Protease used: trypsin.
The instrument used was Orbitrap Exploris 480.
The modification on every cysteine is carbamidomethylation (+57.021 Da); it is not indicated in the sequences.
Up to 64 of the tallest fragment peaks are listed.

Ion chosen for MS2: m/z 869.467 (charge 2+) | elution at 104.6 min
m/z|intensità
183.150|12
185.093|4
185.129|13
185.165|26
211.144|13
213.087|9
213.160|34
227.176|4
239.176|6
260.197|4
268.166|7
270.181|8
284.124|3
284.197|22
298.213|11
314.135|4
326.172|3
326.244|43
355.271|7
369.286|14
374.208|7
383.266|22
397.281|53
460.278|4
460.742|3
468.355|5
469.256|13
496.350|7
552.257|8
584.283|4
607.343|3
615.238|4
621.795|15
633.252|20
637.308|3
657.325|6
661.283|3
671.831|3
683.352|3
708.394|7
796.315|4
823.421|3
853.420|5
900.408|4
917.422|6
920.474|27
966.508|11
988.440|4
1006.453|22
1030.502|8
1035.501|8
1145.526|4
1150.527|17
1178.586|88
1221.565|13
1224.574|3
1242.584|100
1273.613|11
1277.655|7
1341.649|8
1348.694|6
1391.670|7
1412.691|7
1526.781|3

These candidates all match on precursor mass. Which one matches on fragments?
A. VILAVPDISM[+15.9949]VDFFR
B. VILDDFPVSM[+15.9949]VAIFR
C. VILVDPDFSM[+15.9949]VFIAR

A fits best. Compare the matched b and y ions: 14 for A, 3 for B and 4 for C.

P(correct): 0.99
Fragment annotation: 185.093 (internal-PD-28) | 185.129 (internal-LA) | 185.165 (a2) | 213.087 (internal-PD) | 213.160 (b2) | 227.176 (internal-IL) | 268.166 (internal-AVP) | 284.197 (internal-LAV) | 298.213 (internal-ILA) | 326.172 (internal-PDI) | 326.244 (b3) | 369.286 (a4) | 397.281 (b4) | 468.355 (a5) | 469.256 (y3) | 496.350 (b5) | 584.283 (y4) | 621.795 (y10(2+)) | 683.352 (y5) | 853.420 (y7-64) | 917.422 (y7) | 966.508 (y8-64) | 1030.502 (y8) | 1145.526 (y9) | 1178.586 (y10-64) | 1224.574 (y10-18) | 1242.584 (y10) | 1277.655 (y11-64) | 1341.649 (y11) | 1348.694 (y12-64) | 1412.691 (y12)
Apparently also in the isolation window: ANGGPLGEGLDPLHPGGAFDPLGLADDPDTFAELK, 4+, precursor 869.18. Ions: 260.197 (y2) | 460.278 (y4) | 607.343 (y5) | 708.394 (y6) | 823.421 (y7) | 920.474 (y8) | 1035.501 (y9) | 1150.527 (y10) | 1221.565 (y11) | 1391.670 (y13)